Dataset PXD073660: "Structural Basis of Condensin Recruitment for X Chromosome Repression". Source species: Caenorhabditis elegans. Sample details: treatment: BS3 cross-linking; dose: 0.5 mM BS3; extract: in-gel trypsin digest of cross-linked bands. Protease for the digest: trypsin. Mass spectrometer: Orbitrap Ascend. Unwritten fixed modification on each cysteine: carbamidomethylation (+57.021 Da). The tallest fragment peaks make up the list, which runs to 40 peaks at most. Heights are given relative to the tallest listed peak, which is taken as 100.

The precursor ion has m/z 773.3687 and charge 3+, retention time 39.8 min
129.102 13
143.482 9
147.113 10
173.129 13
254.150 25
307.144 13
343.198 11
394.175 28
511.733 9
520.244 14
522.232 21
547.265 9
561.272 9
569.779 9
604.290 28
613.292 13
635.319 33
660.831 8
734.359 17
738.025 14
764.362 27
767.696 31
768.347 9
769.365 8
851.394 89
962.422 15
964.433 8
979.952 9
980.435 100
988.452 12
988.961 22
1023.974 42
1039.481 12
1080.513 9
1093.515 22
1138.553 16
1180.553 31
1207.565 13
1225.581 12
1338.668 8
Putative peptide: GTIANDKGEH(ox)VSIESEIQSCK
Reliability: moderate, 70%
Precursor neutral mass: 2317.084 Da
Annotation:
129.102 13 y1-H2O
143.482 9 ?
147.113 10 y1
173.129 13 ?
254.150 25 b3-H2O
307.144 13 y2
343.198 11 b4
394.175 28 y3
511.733 9 b10-NH3^2+
520.244 14 b10^2+
522.232 21 y4
547.265 9 y9^2+
561.272 9 ?
569.779 9 b11^2+
604.290 28 b12-H2O^2+
613.292 13 b12^2+
635.319 33 y5
660.831 8 b13-H2O^2+
734.359 17 b14^2+
738.025 14 ?
764.362 27 y6
767.696 31 precursor-NH3^3+
768.347 9 ?
769.365 8 b15-NH3^2+
851.394 89 y7
962.422 15 y8-H2O
964.433 8 ?
979.952 9 ?
980.435 100 y8
988.452 12 y17^2+
988.961 22 y17^2+ isotope
1023.974 42 y18^2+
1039.481 12 b10
1080.513 9 y19^2+
1093.515 22 y9
1138.553 16 b11
1180.553 31 y10
1207.565 13 b12-H2O
1225.581 12 b12
1338.668 8 b13